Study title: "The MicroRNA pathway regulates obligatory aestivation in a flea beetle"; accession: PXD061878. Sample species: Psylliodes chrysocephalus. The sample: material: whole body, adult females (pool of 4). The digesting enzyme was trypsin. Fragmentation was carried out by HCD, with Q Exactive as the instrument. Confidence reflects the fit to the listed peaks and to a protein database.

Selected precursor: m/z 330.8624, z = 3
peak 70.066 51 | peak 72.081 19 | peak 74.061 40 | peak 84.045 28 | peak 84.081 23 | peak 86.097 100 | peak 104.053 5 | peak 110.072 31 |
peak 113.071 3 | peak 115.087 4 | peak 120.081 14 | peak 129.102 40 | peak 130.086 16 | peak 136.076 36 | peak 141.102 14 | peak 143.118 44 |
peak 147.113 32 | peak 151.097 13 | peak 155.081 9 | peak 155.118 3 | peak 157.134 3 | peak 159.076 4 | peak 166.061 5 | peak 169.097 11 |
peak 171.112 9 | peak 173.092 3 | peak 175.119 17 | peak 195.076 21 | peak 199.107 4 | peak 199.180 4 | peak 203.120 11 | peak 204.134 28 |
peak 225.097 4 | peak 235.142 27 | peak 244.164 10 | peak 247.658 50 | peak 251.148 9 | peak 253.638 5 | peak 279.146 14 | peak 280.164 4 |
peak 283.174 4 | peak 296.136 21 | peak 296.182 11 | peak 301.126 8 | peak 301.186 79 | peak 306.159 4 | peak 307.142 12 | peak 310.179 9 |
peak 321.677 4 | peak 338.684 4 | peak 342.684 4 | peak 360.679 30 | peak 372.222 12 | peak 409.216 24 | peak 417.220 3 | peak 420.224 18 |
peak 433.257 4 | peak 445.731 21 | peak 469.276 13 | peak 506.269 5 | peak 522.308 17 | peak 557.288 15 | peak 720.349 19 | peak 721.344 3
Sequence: ASHLIPAPGK (firm, 99%)
PTMs: none
Chemical formula: C45H75N13O12
Precursor mass error: -0.4 ppm
Matched intensity: 56%
Species: Psylliodes chrysocephalus
Residues whose order the peaks leave open: A1-S2
Peak labels:
ion	m/z
immonium P	70.066
y1^2	74.061
immonium K-NH3	84.081
immonium L/I	86.097
immonium H	110.072
y1-H2O	129.102
y1-NH3	130.086
internal PA-CO	141.102
y1	147.113
y3^2	151.097
internal PG	155.081
b2	159.076
internal PA	169.097
y2	204.134
internal SH	225.097
y5^2	235.142
internal HL	251.148
y6-NH3^2	283.174
b3	296.136
y3	301.186
b6^2	310.179
y4	372.222
b4	409.216
y5	469.276
b5	522.308